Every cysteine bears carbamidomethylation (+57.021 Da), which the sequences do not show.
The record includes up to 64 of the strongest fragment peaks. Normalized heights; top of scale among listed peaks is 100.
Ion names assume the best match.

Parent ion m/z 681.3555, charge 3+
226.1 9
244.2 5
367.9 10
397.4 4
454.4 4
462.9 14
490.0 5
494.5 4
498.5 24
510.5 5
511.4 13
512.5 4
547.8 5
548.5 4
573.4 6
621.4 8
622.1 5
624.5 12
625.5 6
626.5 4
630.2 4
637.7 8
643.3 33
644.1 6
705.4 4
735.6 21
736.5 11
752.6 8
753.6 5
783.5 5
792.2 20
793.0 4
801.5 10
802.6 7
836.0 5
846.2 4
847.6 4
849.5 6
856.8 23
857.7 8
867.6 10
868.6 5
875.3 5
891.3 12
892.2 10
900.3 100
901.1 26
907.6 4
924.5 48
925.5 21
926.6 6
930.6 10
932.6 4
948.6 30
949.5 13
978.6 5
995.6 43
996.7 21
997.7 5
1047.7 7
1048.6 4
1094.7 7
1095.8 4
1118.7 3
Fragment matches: 226.1 -> b2-H2O, 244.2 -> b2, 397.4 -> y3, 462.9 -> y8^2, 498.5 -> y9^2, 511.4 -> y4, 512.5 -> y4 13C, 547.8 -> y10^2, 573.4 -> b5, 621.4 -> y11^2, 624.5 -> y5, 625.5 -> y5 13C, 643.3 -> y17^3, 735.6 -> y13^2, 752.6 -> y6, 753.6 -> y6 13C, 792.2 -> y14^2, 801.5 -> b7, 856.8 -> y15^2, 867.6 -> y7, 868.6 -> y7 13C, 900.3 -> y16^2, 924.5 -> y8, 925.5 -> y8 13C, 930.6 -> b8-H2O, 948.6 -> b8 or b17^2, 978.6 -> y9-NH3, 995.6 -> y9, 996.7 -> y9 13C, 1047.7 -> b9, 1048.6 -> b9 13C, 1094.7 -> y10, 1095.8 -> y10 13C, 1118.7 -> b10
Putative peptide: DKSEIVEFVAGDQINHLK [99%]
PTMs: none
Elemental formula: C90H144N24O30
Theoretical neutral mass: 2041.0480 Da
Error: -1.6 ppm
Share of listed intensity explained: 73%
Bond coverage: 14 of 17
From protein: DNA 3'-5' helicase (pcrA, Q600N7)
Position in protein: 711-728
Organism: Mesomycoplasma hyopneumoniae
Observed mass: 2041.045 Da
Order not fixed by the main ion series: V6-E7, H16-K18

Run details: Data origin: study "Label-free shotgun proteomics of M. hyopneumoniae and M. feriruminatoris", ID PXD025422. Species in the dataset: Mesomycoplasma hyopneumoniae 232 and Mycoplasma feriruminatoris. The enzyme used for digestion was trypsin. MS instrument: LTQ Orbitrap Velos | fragmentation: CID. Expect fragment mass errors of up to 0.5 m/z.